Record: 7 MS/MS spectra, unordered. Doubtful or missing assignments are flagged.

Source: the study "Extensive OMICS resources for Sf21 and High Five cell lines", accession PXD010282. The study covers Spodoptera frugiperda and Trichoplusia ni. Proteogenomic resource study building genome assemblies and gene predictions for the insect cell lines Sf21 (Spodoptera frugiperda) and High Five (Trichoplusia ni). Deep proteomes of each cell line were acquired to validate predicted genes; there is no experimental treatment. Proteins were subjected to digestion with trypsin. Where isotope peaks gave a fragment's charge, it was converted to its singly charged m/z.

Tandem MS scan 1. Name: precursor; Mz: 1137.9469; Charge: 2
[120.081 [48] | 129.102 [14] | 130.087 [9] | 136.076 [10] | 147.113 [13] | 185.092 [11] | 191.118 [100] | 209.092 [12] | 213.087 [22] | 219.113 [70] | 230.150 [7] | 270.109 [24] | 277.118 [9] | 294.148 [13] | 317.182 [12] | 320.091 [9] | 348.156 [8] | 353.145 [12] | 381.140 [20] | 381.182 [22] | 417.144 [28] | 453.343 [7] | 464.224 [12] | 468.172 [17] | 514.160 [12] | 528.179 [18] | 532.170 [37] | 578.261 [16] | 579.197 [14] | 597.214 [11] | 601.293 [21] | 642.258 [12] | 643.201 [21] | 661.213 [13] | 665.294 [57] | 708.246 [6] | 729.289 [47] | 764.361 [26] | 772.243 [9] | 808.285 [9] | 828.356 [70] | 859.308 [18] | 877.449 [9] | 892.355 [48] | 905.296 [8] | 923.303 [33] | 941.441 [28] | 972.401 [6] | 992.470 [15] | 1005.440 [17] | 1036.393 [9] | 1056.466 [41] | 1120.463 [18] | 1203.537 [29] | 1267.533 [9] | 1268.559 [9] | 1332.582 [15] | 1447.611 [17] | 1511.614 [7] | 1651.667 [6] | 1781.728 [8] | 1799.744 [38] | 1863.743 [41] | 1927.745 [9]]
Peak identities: 147.113: y1 | 642.258: y5 | 729.289: y6 | 892.355: y7 | 1005.440: y8 | 1120.463: y9 | 1267.533: y10 | 1511.614: y12 | 1927.745: y16 | 219.113: b2 | 348.156: b3 | 129.102: y1-18 | 130.087: y1-17 | 1651.667: y14-64 | 1863.743: y16-64 | 191.118: a2 | 270.109: internal-PDG | 320.091: internal-DGM[Oxidation] | 417.144: internal-PDGM[Oxidation] | 528.179: internal-YSNM[Dioxidation] | 532.170: internal-PDGM[Oxidation]D | 661.213: internal-PDGM[Oxidation]DE | 120.081: immonium F | 136.076: immonium Y
First choice: AFEPDGM[Oxidation]DEFDIYSNM[Dioxidation]SMK
ID confidence: 0.65
Next best: AFEPDGM[Oxidation]DEFDIYSNMSM[Dioxidation]K - 0.20
Too few site-determining ions to place the modification firmly.

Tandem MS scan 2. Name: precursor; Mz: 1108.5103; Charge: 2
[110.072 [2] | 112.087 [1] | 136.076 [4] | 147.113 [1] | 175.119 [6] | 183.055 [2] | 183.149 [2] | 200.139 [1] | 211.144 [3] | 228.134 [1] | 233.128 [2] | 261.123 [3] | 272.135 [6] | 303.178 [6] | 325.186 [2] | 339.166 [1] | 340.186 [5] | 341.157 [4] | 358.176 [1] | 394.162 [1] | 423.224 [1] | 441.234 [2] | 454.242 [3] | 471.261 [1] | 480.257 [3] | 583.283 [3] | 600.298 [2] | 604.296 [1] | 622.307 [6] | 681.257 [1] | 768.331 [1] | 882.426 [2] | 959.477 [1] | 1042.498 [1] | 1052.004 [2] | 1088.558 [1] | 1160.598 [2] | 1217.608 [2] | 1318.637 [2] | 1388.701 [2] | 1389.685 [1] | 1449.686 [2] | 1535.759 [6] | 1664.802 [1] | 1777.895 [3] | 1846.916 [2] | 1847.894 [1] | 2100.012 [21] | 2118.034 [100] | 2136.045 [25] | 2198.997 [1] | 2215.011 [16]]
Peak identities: 175.119: y1 | 480.257: y4 | 1160.598: y11 | 1217.608: y12 | 1388.701: y15 | 1535.759: y16 | 1664.802: y17 | 1777.895: y18 | 272.135: b2 | 681.257: b5 | 1846.916: y19-98 | 341.157: b3-98 | 454.242: b4-98 | 583.283: b5-98 | 112.087: immonium R-17 | 136.076: immonium Y
First choice: RDS[Phospho]LEFGGGGPAAALQEYAAR
ID confidence: 0.90
Backbone bonds with an ion: 9 of 20

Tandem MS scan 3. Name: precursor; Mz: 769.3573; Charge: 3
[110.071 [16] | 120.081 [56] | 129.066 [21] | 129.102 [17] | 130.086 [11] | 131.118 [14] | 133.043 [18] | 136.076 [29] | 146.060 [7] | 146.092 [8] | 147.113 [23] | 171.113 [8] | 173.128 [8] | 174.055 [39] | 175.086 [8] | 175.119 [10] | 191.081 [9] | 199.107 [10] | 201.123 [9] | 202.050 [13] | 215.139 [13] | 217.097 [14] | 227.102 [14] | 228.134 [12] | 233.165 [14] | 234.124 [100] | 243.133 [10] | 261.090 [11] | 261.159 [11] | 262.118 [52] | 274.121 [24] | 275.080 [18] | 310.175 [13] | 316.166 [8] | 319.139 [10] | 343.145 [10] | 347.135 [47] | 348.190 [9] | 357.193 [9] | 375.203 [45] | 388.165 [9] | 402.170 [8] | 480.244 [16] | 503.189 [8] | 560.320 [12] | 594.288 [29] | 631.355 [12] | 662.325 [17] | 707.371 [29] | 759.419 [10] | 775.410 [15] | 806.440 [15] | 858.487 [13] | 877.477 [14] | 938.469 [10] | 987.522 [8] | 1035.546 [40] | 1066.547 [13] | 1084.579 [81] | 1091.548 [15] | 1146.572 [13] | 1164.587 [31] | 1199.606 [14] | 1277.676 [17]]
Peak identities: 147.113: y1 | 310.175: y2 | 560.320: y4 | 631.355: y5 | 759.419: y6 | 858.487: y7 | 987.522: y8 | 1084.579: y9 | 1199.606: y10 | 129.066: b2 | 347.135: b3 | 129.102: y1-18 | 130.086: y1-17 | 319.139: a3 | 388.165: internal-LC[Carbamidomethyl]N | 503.189: internal-C[Carbamidomethyl]NLD | 662.325: internal-PEVQAH | 110.071: immonium H | 133.043: immonium C(cam) | 136.076: immonium Y
First choice: GAW[Dioxidation]MELC[Carbamidomethyl]NLDPEVQAHLYK
ID confidence: 0.90
Backbone bonds with an ion: 11 of 18

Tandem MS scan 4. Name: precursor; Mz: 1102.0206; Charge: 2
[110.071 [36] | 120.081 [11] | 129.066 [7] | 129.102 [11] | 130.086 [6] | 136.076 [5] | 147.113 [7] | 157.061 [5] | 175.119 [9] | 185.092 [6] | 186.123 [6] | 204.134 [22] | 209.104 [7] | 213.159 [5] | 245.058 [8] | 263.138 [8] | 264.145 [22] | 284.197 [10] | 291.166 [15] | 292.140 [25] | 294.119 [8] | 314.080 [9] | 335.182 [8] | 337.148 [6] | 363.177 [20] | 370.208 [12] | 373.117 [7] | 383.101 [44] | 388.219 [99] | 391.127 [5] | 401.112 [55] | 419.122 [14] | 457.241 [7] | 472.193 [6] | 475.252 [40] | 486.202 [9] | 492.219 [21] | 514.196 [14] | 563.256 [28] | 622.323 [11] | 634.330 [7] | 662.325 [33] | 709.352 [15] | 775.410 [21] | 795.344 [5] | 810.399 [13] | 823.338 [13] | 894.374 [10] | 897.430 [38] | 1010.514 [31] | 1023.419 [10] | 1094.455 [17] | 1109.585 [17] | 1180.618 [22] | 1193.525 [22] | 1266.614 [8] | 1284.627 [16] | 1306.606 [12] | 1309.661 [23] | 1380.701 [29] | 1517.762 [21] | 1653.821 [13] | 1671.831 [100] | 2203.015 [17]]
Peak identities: 147.113: y1 | 204.134: y2 | 291.166: y3 | 388.219: y4 | 475.252: y5 | 622.323: y6 | 709.352: y7 | 810.399: y8 | 897.430: y9 | 1010.514: y10 | 1109.585: y11 | 1180.618: y12 | 1309.661: y13 | 1380.701: y14 | 1517.762: y15 | 1671.831: y17 | 245.058: b2 | 419.122: b4 | 823.338: b8 | 894.374: b9 | 1023.419: b10 | 1094.455: b11 | 1193.525: b12 | 1306.606: b13 | 129.102: y1-18 | 130.086: y1-17 | 186.123: y2-18 | 370.208: y4-18 | 457.241: y5-18 | 1653.821: y17-18 | 314.080: b3-18 | 401.112: b4-18 | 514.196: b5-18 | 391.127: a4 | 795.344: a8 | 185.092: internal-SP | 209.104: internal-HA | 213.159: internal-VI | 284.197: internal-AVI | 292.140: internal-PGH | 363.177: internal-PGHA | 492.219: internal-PGHAE | 563.256: internal-PGHAEA | 110.071: immonium H | 120.081: immonium F
First choice: C[Pyro-carbamidomethyl]TSSIPGHAEAVISTSFSPSGK
ID confidence: 0.75

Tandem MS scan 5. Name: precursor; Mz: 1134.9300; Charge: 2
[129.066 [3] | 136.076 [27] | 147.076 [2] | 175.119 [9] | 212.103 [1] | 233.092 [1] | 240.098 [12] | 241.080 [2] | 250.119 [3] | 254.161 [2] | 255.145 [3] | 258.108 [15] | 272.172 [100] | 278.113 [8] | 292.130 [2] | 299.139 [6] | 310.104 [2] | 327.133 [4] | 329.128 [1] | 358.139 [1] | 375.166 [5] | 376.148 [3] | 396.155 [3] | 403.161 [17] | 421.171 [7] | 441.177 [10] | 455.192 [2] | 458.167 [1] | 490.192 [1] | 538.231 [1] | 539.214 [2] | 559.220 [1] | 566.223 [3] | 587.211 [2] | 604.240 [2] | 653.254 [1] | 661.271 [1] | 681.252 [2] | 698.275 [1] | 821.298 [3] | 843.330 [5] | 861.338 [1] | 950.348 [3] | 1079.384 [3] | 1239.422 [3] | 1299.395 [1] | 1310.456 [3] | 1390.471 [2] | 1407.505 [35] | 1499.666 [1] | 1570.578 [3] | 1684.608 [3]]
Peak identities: 175.119: y1 | 272.172: y2 | 661.271: y5 | 821.298: y6 | 950.348: y7 | 1079.384: y8 | 1239.422: y9 | 1310.456: y10 | 1407.505: y11 | 1570.578: y12 | 1684.608: y13 | 258.108: b2 | 421.171: b3 | 698.275: b5 | 861.338: b6 | 254.161: y2-18 | 255.145: y2-17 | 1390.471: y11-17 | 240.098: b2-18 | 241.080: b2-17 | 403.161: b3-18 | 566.223: b4-18 | 681.252: b5-17 | 843.330: b6-18 | 250.119: internal-YN-28 | 278.113: internal-YN | 292.130: internal-QY | 299.139: internal-YY-28 | 327.133: internal-YY | 329.128: internal-PAC[Carbamidomethyl] | 375.166: internal-NYP | 441.177: internal-YYN | 455.192: internal-QYY | 458.167: internal-PAC[Carbamidomethyl]E | 538.231: internal-YNYP | 587.211: internal-PAC[Carbamidomethyl]EE | 604.240: internal-YYNY | 136.076: immonium Y
First choice: EQYYNYPAC[Carbamidomethyl]EEC[Carbamidomethyl]NC[Carbamidomethyl]DPR as its M+1 isotope
ID confidence: 0.99
Backbone bonds with an ion: 13 of 16

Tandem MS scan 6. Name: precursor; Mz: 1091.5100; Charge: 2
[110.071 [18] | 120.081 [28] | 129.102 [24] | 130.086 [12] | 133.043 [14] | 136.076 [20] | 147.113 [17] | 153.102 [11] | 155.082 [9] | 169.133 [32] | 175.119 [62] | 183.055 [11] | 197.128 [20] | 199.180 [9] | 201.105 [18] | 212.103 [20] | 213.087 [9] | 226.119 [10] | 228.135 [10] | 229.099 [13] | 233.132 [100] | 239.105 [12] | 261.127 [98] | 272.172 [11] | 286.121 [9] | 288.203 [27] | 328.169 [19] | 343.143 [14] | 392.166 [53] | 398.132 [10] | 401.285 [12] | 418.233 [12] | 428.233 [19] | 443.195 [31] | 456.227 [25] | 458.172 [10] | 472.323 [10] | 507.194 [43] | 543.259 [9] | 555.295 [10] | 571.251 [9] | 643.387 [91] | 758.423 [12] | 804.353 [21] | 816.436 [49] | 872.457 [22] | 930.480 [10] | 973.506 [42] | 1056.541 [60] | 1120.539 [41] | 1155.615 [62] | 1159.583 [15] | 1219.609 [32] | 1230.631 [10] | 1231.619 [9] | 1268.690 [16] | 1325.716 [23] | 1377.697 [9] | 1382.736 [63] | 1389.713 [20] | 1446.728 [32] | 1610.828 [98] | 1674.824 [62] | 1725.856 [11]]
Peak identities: 175.119: y1 | 816.436: y8 | 930.480: y9 | 1159.583: y11 | 1230.631: y12 | 1377.697: y13 | 120.081: immonium F | 136.076: immonium Y
First choice: ADPNFM[Oxidation]LFATQNPPGLYGGR
ID confidence: 0.55

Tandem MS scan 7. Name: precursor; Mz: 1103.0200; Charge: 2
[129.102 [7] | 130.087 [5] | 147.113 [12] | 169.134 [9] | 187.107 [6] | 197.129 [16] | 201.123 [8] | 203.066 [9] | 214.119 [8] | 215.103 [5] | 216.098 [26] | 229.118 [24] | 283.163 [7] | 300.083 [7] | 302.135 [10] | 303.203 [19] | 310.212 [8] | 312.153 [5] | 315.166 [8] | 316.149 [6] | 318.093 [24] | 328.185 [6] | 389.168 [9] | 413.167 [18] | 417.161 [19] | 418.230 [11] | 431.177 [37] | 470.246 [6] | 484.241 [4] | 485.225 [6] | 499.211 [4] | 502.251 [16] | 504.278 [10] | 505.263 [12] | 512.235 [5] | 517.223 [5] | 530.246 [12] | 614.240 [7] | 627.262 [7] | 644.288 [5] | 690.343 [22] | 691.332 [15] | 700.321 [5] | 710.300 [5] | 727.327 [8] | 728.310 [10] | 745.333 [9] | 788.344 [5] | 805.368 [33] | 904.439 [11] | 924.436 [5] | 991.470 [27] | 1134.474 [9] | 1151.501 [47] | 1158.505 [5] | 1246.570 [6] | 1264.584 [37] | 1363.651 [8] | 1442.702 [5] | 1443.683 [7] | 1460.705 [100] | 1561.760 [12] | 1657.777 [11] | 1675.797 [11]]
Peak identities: 147.113: y1 | 303.203: y3 | 418.230: y4 | 505.263: y5 | 691.332: y7 | 805.368: y8 | 904.439: y9 | 991.470: y10 | 1151.501: y11 | 1264.584: y12 | 1363.651: y13 | 1460.705: y14 | 1561.760: y15 | 1675.797: y16 | 229.118: b2 | 316.149: b3 | 431.177: b4 | 530.246: b5 | 644.288: b6 | 745.333: b7 | 129.102: y1-18 | 130.087: y1-17 | 788.344: y8-17 | 1134.474: y11-17 | 1246.570: y12-18 | 1442.702: y14-18 | 1443.683: y14-17 | 1657.777: y16-18 | 413.167: b4-18 | 512.235: b5-18 | 627.262: b6-17 | 727.327: b7-18 | 728.310: b7-17 | 924.436: b9-17 | 201.123: a2 | 502.251: a5 | 169.134: internal-PV-28 | 187.107: internal-SV | 197.129: internal-PV | 203.066: internal-DS | 214.119: internal-VN | 215.103: internal-DV | 216.098: internal-NT | 300.083: internal-DSD-18 | 302.135: internal-SDV | 310.212: internal-PVI | 315.166: internal-VNT | 318.093: internal-DSD | 417.161: internal-DSDV | 470.246: internal-PVIC[Carbamidomethyl]
First choice: LDSDVNTPVIC[Carbamidomethyl]SVNGESN[Deamidated]GVK
ID confidence: 0.98
Backbone bonds with an ion: 17 of 20